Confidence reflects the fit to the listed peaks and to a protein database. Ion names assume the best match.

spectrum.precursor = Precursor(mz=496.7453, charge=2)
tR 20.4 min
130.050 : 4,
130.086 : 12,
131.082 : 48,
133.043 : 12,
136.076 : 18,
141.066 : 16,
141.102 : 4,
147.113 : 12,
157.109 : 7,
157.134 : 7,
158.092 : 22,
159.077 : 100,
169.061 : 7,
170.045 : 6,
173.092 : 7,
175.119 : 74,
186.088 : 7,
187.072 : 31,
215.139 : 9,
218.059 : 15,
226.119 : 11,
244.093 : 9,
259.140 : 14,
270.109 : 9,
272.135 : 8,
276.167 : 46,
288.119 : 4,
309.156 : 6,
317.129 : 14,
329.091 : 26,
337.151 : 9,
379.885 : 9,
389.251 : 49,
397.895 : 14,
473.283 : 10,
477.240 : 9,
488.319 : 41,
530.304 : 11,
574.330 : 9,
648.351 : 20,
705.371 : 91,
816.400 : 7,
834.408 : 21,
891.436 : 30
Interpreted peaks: y1 +R = 175.119; y2 +T = 276.167; y3 +I = 389.251; y4 +V = 488.319; y5 +C(cam) = 648.351; y6 +G = 705.371; y7 +E = 834.408; y8 +G = 891.436; b2 +TG = 159.077; b3 +E = 288.119; y1-H2O = 157.109; y1-NH3 = 158.092; y2-NH3 = 259.140; y7-H2O = 816.400; b2-H2O = 141.066; b3-H2O = 270.109; a2 = 131.082; internal GE-H2O = 169.061; internal GE = 187.072; internal IT = 215.139; internal GC(cam) = 218.059; internal GEG = 244.093; internal GC(cam)V = 317.129; immonium C(cam) = 133.043
Top candidate: TGEGC(cam)VITR
Reliability: 0.99
Modifications: carbamidomethylation on C5
Chemical formula: C39H69N13O15S
Intensity explained: 78%
Bonds covered: 8 of 8
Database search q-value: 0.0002
Precursor neutral mass: 991.476 Da
Stretches of unproven order: none

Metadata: Taxon: Equus caballus. Conditions of this sample: material: synovial fluid; health: healthy; collection: post mortem, abattoir; extract: ProteoMiner low-abundance protein enrichment, on-bead tryptic digest. The proteins were cleaved with trypsin. Data were collected on Q Exactive.